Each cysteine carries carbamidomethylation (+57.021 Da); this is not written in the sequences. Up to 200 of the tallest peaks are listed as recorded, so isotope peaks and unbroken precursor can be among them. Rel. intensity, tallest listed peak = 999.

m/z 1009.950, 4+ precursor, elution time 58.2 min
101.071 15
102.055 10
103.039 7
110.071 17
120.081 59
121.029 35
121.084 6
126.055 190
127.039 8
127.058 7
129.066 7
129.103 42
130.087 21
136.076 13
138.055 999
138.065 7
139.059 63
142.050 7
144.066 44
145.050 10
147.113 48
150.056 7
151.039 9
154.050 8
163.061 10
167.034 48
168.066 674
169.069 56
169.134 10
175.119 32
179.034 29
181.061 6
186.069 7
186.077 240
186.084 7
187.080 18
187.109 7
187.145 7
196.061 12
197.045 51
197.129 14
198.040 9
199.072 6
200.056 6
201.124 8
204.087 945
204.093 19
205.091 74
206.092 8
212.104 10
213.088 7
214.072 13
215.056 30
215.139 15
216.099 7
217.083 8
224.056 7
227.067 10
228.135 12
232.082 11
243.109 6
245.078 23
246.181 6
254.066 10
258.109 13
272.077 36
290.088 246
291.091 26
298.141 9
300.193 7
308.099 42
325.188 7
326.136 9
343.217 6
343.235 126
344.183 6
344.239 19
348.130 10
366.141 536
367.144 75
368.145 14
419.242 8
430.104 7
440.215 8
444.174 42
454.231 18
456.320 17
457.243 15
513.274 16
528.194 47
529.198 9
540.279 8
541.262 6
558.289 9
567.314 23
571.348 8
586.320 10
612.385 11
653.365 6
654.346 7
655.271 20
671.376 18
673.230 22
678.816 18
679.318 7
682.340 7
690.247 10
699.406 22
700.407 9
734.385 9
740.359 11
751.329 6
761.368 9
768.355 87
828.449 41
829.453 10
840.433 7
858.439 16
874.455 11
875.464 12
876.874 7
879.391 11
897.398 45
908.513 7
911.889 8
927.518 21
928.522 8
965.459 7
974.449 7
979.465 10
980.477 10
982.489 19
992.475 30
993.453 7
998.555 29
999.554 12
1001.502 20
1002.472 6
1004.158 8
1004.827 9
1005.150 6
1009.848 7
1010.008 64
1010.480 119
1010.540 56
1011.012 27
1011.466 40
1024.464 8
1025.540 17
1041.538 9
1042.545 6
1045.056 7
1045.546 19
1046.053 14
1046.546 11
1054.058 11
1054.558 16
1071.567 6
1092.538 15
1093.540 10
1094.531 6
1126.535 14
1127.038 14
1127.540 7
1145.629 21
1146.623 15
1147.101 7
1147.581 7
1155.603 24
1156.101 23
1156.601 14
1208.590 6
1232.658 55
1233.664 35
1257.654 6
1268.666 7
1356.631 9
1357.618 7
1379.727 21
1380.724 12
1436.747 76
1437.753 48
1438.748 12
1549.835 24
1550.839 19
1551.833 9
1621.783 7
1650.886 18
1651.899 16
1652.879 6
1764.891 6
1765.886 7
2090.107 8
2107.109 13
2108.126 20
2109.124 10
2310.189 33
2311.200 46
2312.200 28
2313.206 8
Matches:
  LTN[+1929.6719]QTLGFSFAVEQDIPVK 90%
PTMs: an N-glycan of composition HexNAc4Hex5NeuGc1 on N3
Theoretical neutral mass: 4035.7717 Da
Explained intensity: 73%
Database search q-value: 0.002
Source protein: Pregnancy zone protein (Pzp, Q61838)
Position in protein: 1441-1459
Protein's organism: Mus musculus
Order not fixed by the main ion series: L1-T2, N3-Q4, Q14-D15, P17-V18
Ions assigned: 101.071 immonium Q | 102.055 immonium E | 120.081 immonium F | 121.084 immonium F 13C | 129.103 y1-H2O | 130.087 y1-NH3 | 138.055 HexNAc fragment | 139.059 HexNAc fragment 13C | 144.066 HexNAc fragment | 147.113 y1 | 168.066 HexNAc-2H2O | 169.069 HexNAc-2H2O 13C | 186.077 HexNAc-H2O | 187.080 HexNAc-H2O 13C | 197.129 b2-H2O | 204.087 HexNAc | 205.091 HexNAc 13C | 206.092 HexNAc 13C2 | 215.139 b2 | 216.099 int. TN | 243.109 int. NQ | 258.109 int. EQ | 290.088 NeuGc-H2O | 291.091 NeuGc-H2O 13C | 308.099 NeuGc | 343.235 y3 | 344.239 y3 13C | 366.141 HexHexNAc | 367.144 HexHexNAc 13C | 368.145 HexHexNAc 13C2 | 454.231 int. QDIP | 456.320 y4 | 457.243 b4 | 528.194 Hex2HexNAc | 529.198 Hex2HexNAc 13C | 671.376 b6 | 699.406 y6 | 700.407 y6 13C | 828.449 y7 | 829.453 y7 13C | 858.439 b8-NH3 | 875.464 b8 | 927.518 y8 | 928.522 y8 13C | 998.555 y9 | 999.554 y9 13C | 1054.058 Y0^2+ | 1054.558 Y0^2+ 13C | 1092.538 b10-NH3 | 1093.540 b10-NH3 13C | 1145.629 y10 | 1146.623 y10 13C | 1155.603 Y1^2+ | 1156.101 Y1^2+ 13C | 1156.601 Y1^2+ 13C2 | 1232.658 y11 | 1233.664 y11 13C | 1379.727 y12 | 1380.724 y12 13C | 1436.747 y13 | 1437.753 y13 13C | 1438.748 y13 13C2 | 1549.835 y14 | 1550.839 y14 13C | 1551.833 y14 13C2 | 1650.886 y15 | 1651.899 y15 13C | 2107.109 Y0 | 2108.126 Y0 13C | 2109.124 Y0 13C2 | 2310.189 Y1 | 2311.200 Y1 13C | 2312.200 Y1 13C2 | 2313.206 Y1 13C3

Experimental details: Origin (species): Mus musculus. The proteins underwent trypsin digestion. Fragmentation by HCD.